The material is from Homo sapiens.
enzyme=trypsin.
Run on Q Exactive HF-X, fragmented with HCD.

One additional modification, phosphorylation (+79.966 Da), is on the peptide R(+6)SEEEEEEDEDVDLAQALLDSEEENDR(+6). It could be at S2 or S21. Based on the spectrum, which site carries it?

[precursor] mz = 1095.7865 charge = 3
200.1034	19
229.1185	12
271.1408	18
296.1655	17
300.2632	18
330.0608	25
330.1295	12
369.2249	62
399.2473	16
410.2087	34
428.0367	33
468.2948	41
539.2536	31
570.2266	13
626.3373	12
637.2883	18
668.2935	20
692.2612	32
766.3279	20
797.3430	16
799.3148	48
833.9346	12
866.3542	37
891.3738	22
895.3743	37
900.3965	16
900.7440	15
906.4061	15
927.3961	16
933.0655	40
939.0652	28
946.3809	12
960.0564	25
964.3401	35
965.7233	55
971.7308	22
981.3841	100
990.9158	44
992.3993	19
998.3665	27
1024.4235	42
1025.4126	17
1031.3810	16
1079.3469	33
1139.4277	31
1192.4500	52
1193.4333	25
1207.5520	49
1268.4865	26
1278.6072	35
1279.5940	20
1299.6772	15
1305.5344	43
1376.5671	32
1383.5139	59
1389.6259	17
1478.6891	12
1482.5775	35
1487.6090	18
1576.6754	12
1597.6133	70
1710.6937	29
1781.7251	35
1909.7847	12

ion(s): y9+ at 1192.4500, b11+ at 1383.5139 and b13+ at 1597.6133 | fits: S21 | does not fit: S2. The answer is S21, corresponding to R(+6)SEEEEEEDEDVDLAQALLDS(ph)EEENDR(+6).

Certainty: confident
Marked peaks: 200.1034 (internal-AQ) | 229.1185 (internal-DL) | 271.1408 (internal-AQA) | 296.1655 (y2+) | 330.1295 (internal-DVD) | 410.2087 (y3+) | 539.2536 (y4+) | 570.2266 (b9++) | 637.2883 (b5+) | 668.2935 (y5+) | 692.2612 (b11++) | 766.3279 (b6+) | 797.3430 (y6+) | 799.3148 (b13++) | 866.3542 (y7-H3PO4+) | 891.3738 (b15++) | 895.3743 (b7+) | 946.3809 (b16-H2O++) | 964.3401 (y7+) | 981.3841 (y8-H3PO4+) | 990.9158 (b17++) | 1024.4235 (b8+) | 1079.3469 (y8+) | 1139.4277 (b9+) | 1192.4500 (y9+) | 1207.5520 (y10-H3PO4+) | 1268.4865 (b10+) | 1278.6072 (y11-H3PO4+) | 1305.5344 (y10+) | 1376.5671 (y11+) | 1383.5139 (b11+) | 1482.5775 (b12+) | 1487.6090 (y12-NH3+) | 1597.6133 (b13+) | 1710.6937 (b14+) | 1781.7251 (b15+) | 1909.7847 (b16+)